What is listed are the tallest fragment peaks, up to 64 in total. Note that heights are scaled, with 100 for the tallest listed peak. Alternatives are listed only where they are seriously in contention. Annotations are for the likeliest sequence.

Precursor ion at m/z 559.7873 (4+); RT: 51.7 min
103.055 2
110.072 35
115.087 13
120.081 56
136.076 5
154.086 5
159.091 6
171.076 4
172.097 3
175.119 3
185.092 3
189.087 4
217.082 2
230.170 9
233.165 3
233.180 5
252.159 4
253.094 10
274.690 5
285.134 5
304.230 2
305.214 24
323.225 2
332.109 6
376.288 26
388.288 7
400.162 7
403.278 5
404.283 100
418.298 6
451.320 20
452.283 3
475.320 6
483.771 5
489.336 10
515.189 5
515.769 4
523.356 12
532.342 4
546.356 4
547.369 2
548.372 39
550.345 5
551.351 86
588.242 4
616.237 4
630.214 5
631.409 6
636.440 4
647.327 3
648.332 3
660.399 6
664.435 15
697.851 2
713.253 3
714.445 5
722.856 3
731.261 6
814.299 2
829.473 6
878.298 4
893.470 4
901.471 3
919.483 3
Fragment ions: imm(H) = 110.07 | imm(F) = 120.08 | TD-CO internal = 189.09 | TD internal = 217.08 | HD internal = 253.09 | y2^2 = 274.69 | FH internal = 285.13 | tag ion = 305.21 | TDD internal = 332.11 | a1 = 376.29 | DFH internal = 400.16 | b1 = 404.28 | y1 = 451.32 | DDFH internal = 515.19 | a2 = 523.36 | y2 = 548.37 | b2 = 551.35 | y3-CH4SO = 631.41 | a3 = 636.44 | b3 = 664.44 | b9^2 = 697.85 | y5-CH4SO = 893.47
Peptide call: [+304.2071]-VFITDDFHDM[+15.9949]M[+15.9949]PK[+304.2071], 0.99
Modifications: a TMTpro tag on the N-terminus, oxidation on M10, oxidation on M11 and a TMTpro tag on K13
Molecular formula: C88[13C]14H156N18[15N]4O29S2
Mass error: -0.0 ppm
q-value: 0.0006
Source protein: Endoplasmin (HSP90B1, P14625)
Position in protein: 416-428
Taxon: Homo sapiens
Observed mass: 2235.120 Da

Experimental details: The biological material was derived from Homo sapiens. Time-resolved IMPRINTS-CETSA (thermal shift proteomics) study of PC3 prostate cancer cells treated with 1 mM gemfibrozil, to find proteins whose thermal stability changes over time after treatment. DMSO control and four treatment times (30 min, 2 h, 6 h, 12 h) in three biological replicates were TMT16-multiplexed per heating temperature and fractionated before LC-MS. Conditions of this sample: strain: PC3; fraction: 12. The digest was prepared with trypsin. Spectra were recorded on Q Exactive using HCD fragmentation.